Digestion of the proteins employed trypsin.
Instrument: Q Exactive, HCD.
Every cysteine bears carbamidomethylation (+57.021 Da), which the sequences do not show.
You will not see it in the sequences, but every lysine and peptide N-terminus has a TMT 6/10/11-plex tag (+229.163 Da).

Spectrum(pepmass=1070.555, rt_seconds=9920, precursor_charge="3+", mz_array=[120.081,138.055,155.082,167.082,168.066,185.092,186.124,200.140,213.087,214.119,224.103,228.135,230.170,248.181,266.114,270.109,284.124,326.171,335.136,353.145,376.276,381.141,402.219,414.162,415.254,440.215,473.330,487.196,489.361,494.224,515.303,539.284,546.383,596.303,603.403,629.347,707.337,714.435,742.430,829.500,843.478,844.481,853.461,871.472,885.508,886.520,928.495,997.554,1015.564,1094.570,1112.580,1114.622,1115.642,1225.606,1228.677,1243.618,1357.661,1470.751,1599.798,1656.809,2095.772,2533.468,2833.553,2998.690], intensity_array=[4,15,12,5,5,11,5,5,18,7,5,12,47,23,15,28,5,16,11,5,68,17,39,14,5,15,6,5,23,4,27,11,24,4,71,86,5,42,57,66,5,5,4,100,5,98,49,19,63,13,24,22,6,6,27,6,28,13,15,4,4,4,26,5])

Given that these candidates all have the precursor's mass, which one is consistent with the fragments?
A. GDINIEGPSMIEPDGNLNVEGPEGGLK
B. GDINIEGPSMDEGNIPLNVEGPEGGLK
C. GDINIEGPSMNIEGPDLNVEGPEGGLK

Option C: GDINIEGPSMNIEGPDLNVEGPEGGLK. Count of matched b and y ions: 18 for A, 18 for B and 22 for C.

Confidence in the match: 99%
Peaks accounted for:
155.082	GP internal
167.082	PS-H2O internal
185.092	PS internal
186.124	NV-CO internal
200.140	IN-CO internal
213.087	PD internal
214.119	NV internal
228.135	IN internal
230.170	whole tag
266.114	EGP-H2O internal
270.109	GPD internal
284.124	EGP internal
326.171	PDL internal
376.276	y1+
402.219	b2+
415.254	y6++
440.215	PDLN internal
489.361	y2+
515.303	b3+
539.284	PDLNV internal
546.383	y3+
603.403	y4+
629.347	b4+
714.435	y5-H2O+
742.430	b5+
829.500	y6+
843.478	a6+
844.481	a6+ isotope
853.461	b6-H2O+
871.472	b6+
886.520	y7+
928.495	b7+
997.554	y8-H2O+
1015.564	y8+
1094.570	b9-H2O+
1112.580	b9+
1114.622	y9+
1225.606	b10-H2O+
1228.677	y10+
1243.618	b10+
1357.661	b11+
1470.751	b12+
1599.798	b13+
1656.809	b14+